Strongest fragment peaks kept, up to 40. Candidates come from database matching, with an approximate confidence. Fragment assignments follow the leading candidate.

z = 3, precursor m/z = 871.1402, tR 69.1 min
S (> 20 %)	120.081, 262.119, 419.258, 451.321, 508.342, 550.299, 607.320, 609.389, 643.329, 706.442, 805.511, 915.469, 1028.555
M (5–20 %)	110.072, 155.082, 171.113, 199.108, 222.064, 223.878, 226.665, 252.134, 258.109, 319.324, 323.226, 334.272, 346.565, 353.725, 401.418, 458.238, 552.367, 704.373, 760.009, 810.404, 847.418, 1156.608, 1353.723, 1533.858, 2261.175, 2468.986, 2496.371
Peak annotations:
| m/z | ion |
|---|---|
| 120.08 | imm(F) |
| 155.08 | internal GP |
| 171.11 | internal GL |
| 199.11 | internal PT |
| 252.13 | internal GPP |
| 258.11 | internal QE |
| 262.12 | internal FN |
| 353.73 | y4(2+) |
| 419.26 | b1 |
| 451.32 | y1 |
| 508.34 | y2 |
| 550.30 | b2 |
| 607.32 | b3 |
| 609.39 | y3 |
| 704.37 | b4 |
| 706.44 | y4 |
| 805.51 | y5 |
| 915.47 | b7 |
| 1028.56 | b8 |
| 1156.61 | b9 |
Proposed peptide: (+304.21)-NMGPPGGLQEFNFIVPTGK(+304.21), 99%
Modifications: a TMTpro tag on the N-terminus and a TMTpro tag on K19 | Elemental formula: C107[13C]14H189N25[15N]4O32S | Calculated mass: 2610.4125 Da | Explained intensity: 74% | Cleavages seen: 12 of 18 | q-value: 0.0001 | Source protein: Far upstream element-binding protein 1 (FUBP1, Q96AE4) | Location: 369-387 | Peptide ends: one end was not made by the enzyme | Residues the ladder does not order: P5-G7, E10-I14

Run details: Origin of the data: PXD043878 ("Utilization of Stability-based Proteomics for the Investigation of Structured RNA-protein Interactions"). The sample was obtained from Homo sapiens. Experimental condition: strain: LNCaP; material: nuclear lysate. Proteolytic enzyme: trypsin. These are HCD spectra acquired on Orbitrap Exploris 480.